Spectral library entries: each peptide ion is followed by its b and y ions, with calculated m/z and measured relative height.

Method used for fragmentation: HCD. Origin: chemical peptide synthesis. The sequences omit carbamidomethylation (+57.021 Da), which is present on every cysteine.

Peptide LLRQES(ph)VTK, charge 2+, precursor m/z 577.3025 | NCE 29
147.113 93 y1
227.175 8 b2
248.160 100 y2
347.229 24 y3
383.277 18 b3
464.218 8 y7²⁺
511.335 9 b4
514.227 8 y4
640.378 35 b5
1007.492 7 b8

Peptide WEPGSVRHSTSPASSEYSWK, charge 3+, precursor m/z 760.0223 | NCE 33
147.113 8 y1
316.129 20 b2
333.192 13 y2
420.224 12 y3
527.746 11 y9²⁺
583.287 10 y4
712.330 4 y5
799.362 5 y6
812.405 2 b7
861.416 1 y15²⁺
886.394 13 y7
904.932 3 y16²⁺
933.442 12 y17²⁺
957.431 7 y8
981.969 100 y18²⁺
1046.490 3 y19²⁺
1054.484 16 y9
1141.516 6 y10
1242.564 2 y11

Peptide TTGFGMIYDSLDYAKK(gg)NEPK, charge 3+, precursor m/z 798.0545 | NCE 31
147.113 5 y1
203.103 47 b2
244.166 53 y2
260.124 14 b3
373.208 4 y3
407.193 4 b4
429.246 3 y6²⁺
464.764 2 y7²⁺
487.251 9 y4
546.296 5 y8²⁺
595.254 4 b6
603.809 3 y9²⁺
703.867 27 y11²⁺
708.339 3 b7
729.389 20 y5
761.381 27 y12²⁺
842.912 96 y13²⁺
857.484 16 y6
899.455 75 y14²⁺
928.521 19 y7
964.975 28 y15²⁺
993.485 100 y16²⁺
1067.020 23 y17²⁺
1091.584 19 y8
1095.530 82 y18²⁺
1146.054 4 y19²⁺
1206.611 19 y9
1319.695 5 y10
1406.727 9 y11
1521.754 8 y12
1684.818 8 y13

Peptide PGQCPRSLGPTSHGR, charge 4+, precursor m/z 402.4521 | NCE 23
155.081 12 b2
175.119 6 y1
185.103 33 y3²⁺
228.619 21 y4²⁺
232.140 29 y2
283.140 6 b3
327.670 17 y6²⁺
348.666 4 b6²⁺
356.180 12 y7²⁺
369.199 69 y3
388.879 8 y11³⁺
392.182 4 b7²⁺
442.223 21 y12³⁺
443.171 4 b4
448.724 6 b8²⁺
456.231 65 y4
459.223 4 b13³⁺
477.235 100 b9²⁺
478.230 19 b14³⁺
484.909 17 y13³⁺
503.916 94 y14³⁺
525.761 4 b10²⁺
557.279 25 y5
576.285 21 b11²⁺
582.815 38 y11²⁺
619.801 12 b12²⁺
654.332 12 y6
662.831 54 y12²⁺
711.353 6 y7

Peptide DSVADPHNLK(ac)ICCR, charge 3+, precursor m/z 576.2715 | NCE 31
175.119 2 y1
203.066 9 b2
302.135 3 b3
495.180 7 y3
571.781 22 y8²⁺
608.264 8 y4
620.308 100 y9²⁺
677.821 4 y10²⁺
713.340 19 y11²⁺
762.874 11 y12²⁺
778.370 9 y5
891.454 9 y6
1005.497 22 y7
1142.556 3 y8

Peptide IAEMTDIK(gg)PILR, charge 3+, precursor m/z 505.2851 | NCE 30
175.119 8 y1
185.128 16 b2
249.674 9 y4²⁺
288.203 5 y2
314.171 7 b3
370.742 9 y5²⁺
401.287 4 y3
427.285 6 y6²⁺
445.212 3 b4
484.798 2 y7²⁺
498.340 100 y4
535.322 8 y8²⁺
600.842 7 y9²⁺
661.286 11 b6
665.363 5 y10²⁺
700.882 5 y11²⁺
740.478 26 y5
774.370 4 b7
853.562 8 y6
968.589 12 y7
1069.636 11 y8
1200.677 3 y9

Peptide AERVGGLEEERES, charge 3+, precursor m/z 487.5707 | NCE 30
106.050 10 y1
357.188 9 b3
391.194 20 y3
406.717 4 b8²⁺
456.257 5 b4
513.278 8 b5
520.236 50 y4
570.299 90 b6
613.810 4 b11²⁺
630.813 15 y11²⁺
649.279 100 y5
678.331 9 b12²⁺
683.383 78 b7
695.334 15 y12²⁺
778.321 65 y6
812.426 20 b8
941.469 4 b9